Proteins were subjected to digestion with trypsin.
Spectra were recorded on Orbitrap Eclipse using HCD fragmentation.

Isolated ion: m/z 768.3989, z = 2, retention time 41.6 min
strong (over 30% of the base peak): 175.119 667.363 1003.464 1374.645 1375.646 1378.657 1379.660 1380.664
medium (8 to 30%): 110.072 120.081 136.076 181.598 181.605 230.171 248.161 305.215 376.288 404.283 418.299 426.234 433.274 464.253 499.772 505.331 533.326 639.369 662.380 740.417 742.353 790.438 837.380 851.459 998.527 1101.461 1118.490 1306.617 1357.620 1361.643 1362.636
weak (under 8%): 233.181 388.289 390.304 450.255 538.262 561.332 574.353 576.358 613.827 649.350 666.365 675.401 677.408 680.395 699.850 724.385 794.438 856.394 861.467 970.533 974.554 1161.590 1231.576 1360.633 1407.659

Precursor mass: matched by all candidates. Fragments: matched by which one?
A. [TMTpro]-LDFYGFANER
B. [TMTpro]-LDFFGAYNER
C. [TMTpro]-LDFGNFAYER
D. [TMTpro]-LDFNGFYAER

Choose D, [TMTpro]-LDFNGFYAER. The counts of b and y ions that match are 8 for A, 8 for B, 11 for C and 13 for D.

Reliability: 99%
Identified fragments: 175.119 is y1 | 538.262 is y4 | 742.353 is y6 | 856.394 is y7 | 1003.464 is y8 | 1118.490 is y9 | 418.299 is b1 | 533.326 is b2 | 680.395 is b3 | 794.438 is b4 | 851.459 is b5 | 998.527 is b6 | 1161.590 is b7 | 1101.461 is y9-NH3 | 662.380 is b3-H2O | 390.304 is a1 | 505.331 is a2 | 970.533 is a6 | 120.081 is Imm-F | 136.076 is Imm-Y | 305.215 is tag ion